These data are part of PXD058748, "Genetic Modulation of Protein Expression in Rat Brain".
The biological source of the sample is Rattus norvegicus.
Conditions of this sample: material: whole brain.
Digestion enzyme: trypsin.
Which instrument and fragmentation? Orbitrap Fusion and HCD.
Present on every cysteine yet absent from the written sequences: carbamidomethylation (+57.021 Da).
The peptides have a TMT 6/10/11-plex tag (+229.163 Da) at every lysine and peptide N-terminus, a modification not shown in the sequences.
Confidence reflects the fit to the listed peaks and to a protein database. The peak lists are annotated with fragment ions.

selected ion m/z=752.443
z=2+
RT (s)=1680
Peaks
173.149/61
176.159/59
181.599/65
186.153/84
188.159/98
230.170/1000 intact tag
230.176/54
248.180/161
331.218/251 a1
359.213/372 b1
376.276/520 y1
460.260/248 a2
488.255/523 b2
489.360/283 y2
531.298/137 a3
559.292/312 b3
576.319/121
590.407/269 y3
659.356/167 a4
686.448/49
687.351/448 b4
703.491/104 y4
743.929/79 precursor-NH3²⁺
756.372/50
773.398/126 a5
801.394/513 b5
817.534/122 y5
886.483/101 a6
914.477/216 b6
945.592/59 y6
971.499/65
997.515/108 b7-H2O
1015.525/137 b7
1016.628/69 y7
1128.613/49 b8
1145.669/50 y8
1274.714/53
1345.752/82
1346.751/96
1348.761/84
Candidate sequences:
1. EEAQNLTLK, probability 99%
Explained intensity: 84%; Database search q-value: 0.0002